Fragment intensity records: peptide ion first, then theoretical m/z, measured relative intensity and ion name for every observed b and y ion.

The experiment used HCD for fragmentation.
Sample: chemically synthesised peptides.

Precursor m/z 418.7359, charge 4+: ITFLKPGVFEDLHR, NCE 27
[535.2749, 100] <y9++>
[669.3315, 43] <y5>
[599.3224, 43] <y10++>
[540.2889, 41] <y4>
[1069.5425, 39] <y9>
[816.3999, 36] <y6>
[425.2619, 27] <y3>
[655.8644, 21] <y11++>
[312.1779, 20] <y2>
[408.7036, 19] <y6++>
[215.1390, 18] <b2>
[486.6015, 18] <y12+++>
[175.1190, 15] <y1>
[213.1346, 12] <y3++>
[972.4897, 10] <y8>
[520.2841, 8] <y13+++>
[156.5926, 6] <y2++>
[729.3986, 6] <y12++>
[915.4683, 5] <y7>
[357.1857, 4] <y9+++>
[362.2074, 4] <b3>
[486.7485, 4] <y8++>
[335.1694, 4] <y5++>
[270.6481, 4] <y4++>
[399.8840, 3] <y10+++>
[458.2378, 3] <y7++>

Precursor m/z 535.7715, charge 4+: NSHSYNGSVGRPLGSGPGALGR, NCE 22
[597.8387, 100] <y13++>
[285.6715, 93] <y6++>
[785.8715, 77] <b16++>
[647.3729, 60] <y14++>
[473.2831, 37] <y5>
[314.1823, 32] <y7++>
[570.3358, 26] <y6>
[757.3608, 22] <b15++>
[719.3997, 19] <y16++>
[345.2245, 17] <y3>
[424.1701, 14] <b8++>
[690.8890, 13] <y15++>
[416.2616, 13] <y4>
[685.3340, 11] <b13++>
[847.3329, 11] <b8>
[713.8447, 10] <b14++>
[232.1404, 10] <y2>
[760.3009, 9] <b7>
[862.9086, 6] <b18++>
[703.2794, 6] <b6>
[352.1433, 5] <b6++>
[473.7043, 5] <b9++>
[431.9177, 5] <y14+++>
[380.6541, 5] <b7++>
[580.2656, 5] <b11++>
[636.9819, 4] <b20+++>
[175.1190, 3] <y1>
[575.6082, 3] <b18+++>

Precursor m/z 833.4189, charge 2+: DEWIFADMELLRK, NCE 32
[1122.5975, 100] <y9>
[431.1561, 72] <b3>
[975.5292, 46] <y8>
[1235.6816, 27] <y10>
[789.4651, 27] <y6>
[904.4921, 24] <y7>
[245.0768, 23] <b2>
[544.2402, 14] <b4>
[561.8024, 9] <y9++>
[711.3841, 7] <y11++>
[658.4246, 6] <y5>
[1421.7610, 6] <y11>
[529.3820, 5] <y4>
[303.2139, 5] <y2>
[147.1128, 5] <y1>
[618.3445, 4] <y10++>
[416.2980, 3] <y3>
[691.3086, 2] <b5>

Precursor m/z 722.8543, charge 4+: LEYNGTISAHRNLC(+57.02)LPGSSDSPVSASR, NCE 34
[616.3413, 100] <y6>
[420.2201, 89] <y4>
[243.1339, 53] <b2>
[308.6743, 52] <y6++>
[519.2885, 47] <y5>
[703.3734, 39] <y7>
[1146.5386, 25] <y12>
[815.3937, 20] <b14++>
[573.7729, 17] <y12++>
[818.4003, 16] <y8>
[1049.4858, 16] <y11>
[1049.5083, 16] <y20++>
[871.9358, 13] <b15++>
[333.1881, 13] <y3>
[905.4323, 11] <y9>
[905.4328, 11] <b26+++>
[175.1190, 11] <y1>
[992.4644, 8] <y10>
[992.4889, 8] <b18++>
[352.1903, 7] <y7++>
[1093.5184, 6] <b20++>
[262.1510, 6] <y2>
[735.3784, 5] <b13++>
[678.8364, 5] <b12++>
[406.1973, 5] <b3>
[970.4738, 5] <y18++>
[828.4067, 4] <y24+++>
[949.4625, 4] <b9>
[1742.8643, 4] <b15>
[948.9729, 3] <b17++>
[1137.0344, 3] <b21++>
[1086.5215, 2] <b10>
[1185.0850, 2] <y23++>
[1005.9923, 2] <y19++>
[1106.0504, 2] <y21++>
[920.4622, 2] <b16++>
[791.3934, 2] <b7>
[1036.0049, 2] <b19++>
[1259.6227, 1] <y13>
[577.2617, 1] <b5>
[543.9316, 1] <b14+++>
[630.3149, 1] <y13++>
[678.3093, 1] <b6>
[729.3480, 1] <b20+++>
[621.8149, 1] <b11++>
[260.1479, 1] <y5++>

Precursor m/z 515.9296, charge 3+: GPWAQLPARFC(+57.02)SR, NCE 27
[696.3537, 100] <y11++>
[603.3140, 100] <y10++>
[567.7955, 46] <y9++>
[155.0815, 16] <b2>
[503.7662, 16] <y8++>
[447.2242, 13] <y7++>
[341.1608, 12] <b3>
[412.1979, 6] <b4>
[653.3406, 2] <b6>
[540.2565, 1] <b5>
[175.1190, 1] <y1>
[398.6978, 1] <y6++>

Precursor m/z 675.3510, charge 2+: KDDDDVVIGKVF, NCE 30
[592.8115, 100] <b11++>
[900.4309, 63] <b8>
[787.3469, 55] <b7>
[265.1547, 32] <y2>
[957.4524, 29] <b9>
[450.2711, 27] <y4>
[1085.5474, 25] <b10>
[688.2784, 24] <b6>
[589.2100, 14] <b5>
[563.3552, 12] <y5>
[474.1831, 11] <b4>
[166.0863, 11] <y1>
[393.2496, 10] <y3>
[662.4236, 7] <y6>
[359.1561, 7] <b3>
[244.1292, 6] <b2>
[1221.5997, 6] <y11>
[543.2773, 5] <b10++>
[761.4920, 4] <y7>
[1106.5729, 3] <y10>
[876.5189, 3] <y8>
[394.1771, 1] <b7++>
[991.5459, 1] <y9>
[1184.6157, 1] <b11>
[479.2298, 1] <b9++>
[450.7191, 1] <b8++>

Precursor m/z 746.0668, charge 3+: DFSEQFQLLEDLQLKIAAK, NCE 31
[987.5490, 100] <y17++>
[263.1026, 64] <b2>
[815.4824, 62] <y14++>
[879.5117, 48] <y15++>
[1241.7463, 42] <y11>
[1128.6624, 38] <y10>
[677.9188, 28] <y12++>
[621.3768, 28] <y11++>
[289.1870, 26] <y3>
[147.1128, 24] <y1>
[999.6197, 24] <y9>
[402.2711, 23] <y4>
[1354.8304, 22] <y12>
[218.1499, 22] <y2>
[564.8348, 21] <y10++>
[350.1347, 20] <b3>
[741.9481, 20] <y13++>
[771.5087, 19] <y7>
[944.0330, 18] <y16++>
[884.5928, 15] <y8>
[530.3661, 14] <y5>
[643.4501, 14] <y6>
[500.3135, 12] <y9++>

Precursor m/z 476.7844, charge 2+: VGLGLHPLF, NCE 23
[853.4930, 100] <y8>
[683.3875, 79] <y6>
[796.4716, 48] <y7>
[398.7394, 41] <y7++>
[157.0972, 30] <b2>
[376.2231, 18] <y3>
[787.4825, 17] <b8>
[166.0863, 16] <y1>
[270.1812, 16] <b3>
[577.3456, 15] <b6>
[513.2820, 13] <y4>
[394.2449, 11] <b8++>
[626.3661, 10] <y5>
[427.2502, 7] <y8++>
[327.2027, 5] <b4>
[440.2867, 4] <b5>
[674.3984, 2] <b7>
[279.1703, 2] <y2>
[337.7029, 1] <b7++>

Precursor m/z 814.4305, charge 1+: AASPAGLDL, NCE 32
[585.3243, 100] <y6>
[672.3563, 23] <y7>
[247.1288, 16] <y2>
[568.3090, 15] <b7>
[455.2249, 15] <b6>
[327.1663, 8] <b4>
[230.1135, 7] <b3>
[398.2034, 6] <b5>
[417.2344, 5] <y4>
[488.2715, 4] <y5>
[683.3359, 4] <b8>
[143.0815, 3] <b2>
[360.2129, 1] <y3>
[132.1019, 1] <y1>

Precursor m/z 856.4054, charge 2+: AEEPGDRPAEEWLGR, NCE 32
[691.8442, 100] <y12++>
[557.2936, 63] <y9++>
[756.3655, 45] <y13++>
[957.4789, 25] <y8>
[531.3038, 14] <y4>
[201.0870, 13] <b2>
[1181.5070, 11] <b11>
[175.1190, 9] <y1>
[660.3464, 9] <y5>
[755.3318, 7] <b7>
[1052.4644, 6] <b10>
[232.1404, 5] <y2>
[1537.6918, 4] <b14>
[330.1296, 4] <b3>
[484.2038, 3] <b5>
[345.2245, 3] <y3>
[852.3846, 3] <b8>
[643.3178, 3] <y11++>
[1480.6703, 2] <b13>
[740.8388, 2] <b13++>

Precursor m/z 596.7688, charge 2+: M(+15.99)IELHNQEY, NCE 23
[506.2318, 100] <b8++>
[932.4108, 33] <y7>
[182.0812, 30] <y1>
[1011.4564, 29] <b8>
[882.4138, 25] <b7>
[441.7105, 24] <b7++>
[261.1267, 17] <b2>
[390.1693, 12] <b3>
[803.3682, 10] <y6>
[311.1237, 7] <y2>
[754.3552, 7] <b6>
[690.2842, 6] <y5>
[640.3123, 6] <b5>
[503.2534, 3] <b4>
[1045.4949, 3] <y8>
[553.2253, 3] <y4>
[439.1823, 2] <y3>
[377.6812, 1] <b6++>

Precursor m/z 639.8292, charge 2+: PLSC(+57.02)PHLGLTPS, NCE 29
[203.1026, 100] <y2>
[1076.5558, 39] <b10>
[1068.5143, 18] <y10>
[975.5081, 14] <b9>
[211.1441, 12] <b2>
[304.1503, 11] <y3>
[488.2577, 10] <b9++>
[805.4025, 10] <b7>
[821.4516, 8] <y8>
[431.7156, 8] <b8++>
[692.3185, 7] <b6>
[538.7815, 7] <b10++>
[474.2558, 7] <y5>
[298.1761, 6] <b3>
[1181.5983, 5] <y11>
[458.2068, 5] <b4>
[862.4240, 4] <b8>
[981.4822, 4] <y9>
[403.2049, 3] <b7++>
[724.3988, 1] <y7>
[346.6629, 1] <b6++>
[587.3079, 1] <b11++>

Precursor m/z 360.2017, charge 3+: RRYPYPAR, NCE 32
[343.2088, 100] <y3>
[175.1190, 62] <y1>
[368.6981, 26] <b5++>
[157.1084, 25] <b2++>
[417.2245, 25] <b6++>
[603.3250, 24] <y5>
[461.7483, 16] <y7++>
[506.2722, 16] <y4>
[246.1561, 11] <y2>
[452.7430, 8] <b7++>
[172.1080, 8] <y3++>
[766.3882, 6] <y6>
[287.1664, 6] <b4++>
[238.6400, 6] <b3++>
[313.2095, 5] <b2>
[302.1661, 3] <y5++>
[573.3256, 1] <b4>

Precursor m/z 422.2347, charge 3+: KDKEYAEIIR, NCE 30
[530.3297, 100] <y4>
[401.2871, 99] <y3>
[288.2030, 57] <y2>
[601.3668, 43] <y5>
[175.1190, 40] <y1>
[568.8010, 24] <y9++>
[764.4301, 13] <y6>
[244.1292, 13] <b2>
[893.4727, 9] <y7>
[511.2875, 7] <y8++>
[332.6687, 7] <b5++>
[368.1872, 7] <b6++>
[201.1472, 6] <y3++>
[432.7085, 5] <b7++>
[864.4098, 4] <b7>
[501.2667, 4] <b4>
[372.2242, 4] <b3>
[664.3301, 4] <b5>
[301.1870, 3] <y5++>
[735.3672, 3] <b6>
[382.7187, 2] <y6++>
[251.1370, 2] <b4++>
[489.2505, 1] <b8++>
[144.6051, 1] <y2++>
[977.4938, 1] <b8>
[265.6685, 1] <y4++>